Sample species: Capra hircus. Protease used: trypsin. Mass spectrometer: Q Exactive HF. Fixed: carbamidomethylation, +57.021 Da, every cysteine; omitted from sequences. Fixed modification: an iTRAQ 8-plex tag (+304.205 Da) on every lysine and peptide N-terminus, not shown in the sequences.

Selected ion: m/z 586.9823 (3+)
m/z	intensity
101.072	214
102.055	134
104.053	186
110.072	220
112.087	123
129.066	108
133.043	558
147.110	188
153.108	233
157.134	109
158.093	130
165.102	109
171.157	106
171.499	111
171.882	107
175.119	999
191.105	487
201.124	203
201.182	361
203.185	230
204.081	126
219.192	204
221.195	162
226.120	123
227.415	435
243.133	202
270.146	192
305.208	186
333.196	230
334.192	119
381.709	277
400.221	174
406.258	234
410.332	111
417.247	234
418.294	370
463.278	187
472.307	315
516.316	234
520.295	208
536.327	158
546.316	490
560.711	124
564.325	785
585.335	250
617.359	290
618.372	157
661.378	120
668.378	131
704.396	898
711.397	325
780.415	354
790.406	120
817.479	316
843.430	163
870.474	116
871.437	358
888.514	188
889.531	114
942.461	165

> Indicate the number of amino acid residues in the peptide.
Residues: 13.

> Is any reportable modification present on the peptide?
No, there is none to report.

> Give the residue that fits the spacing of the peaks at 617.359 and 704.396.
Gap: 87.037 | Match: serine (S) | Residue mass: 87.032

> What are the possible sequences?
TGTFCALSTVLER
Posterior probability: 99%

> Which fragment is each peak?
175.119 y1
704.396 y6
564.325 b3
133.043 Imm-C(cam)
546.316 b3-H2O
871.437 b5
711.397 b4
817.479 y7
617.359 y5
417.247 y3
406.258 b1
516.316 y4
201.124 internal LS
243.133 internal LE
888.514 y8
463.278 b2
400.221 y3-NH3
942.461 b6
843.430 a5
536.327 a3
102.055 Imm-E
158.093 y1-NH3
112.087 Imm-R-NH3

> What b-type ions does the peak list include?
b1, b2, b3, b4, b5 and b6.

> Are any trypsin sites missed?
No missed sites.

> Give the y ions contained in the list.
y1, y3, y4, y5, y6, y7 and y8.

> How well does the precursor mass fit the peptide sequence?
That is an error of -2.2 ppm, since the calculated m/z is 586.9836.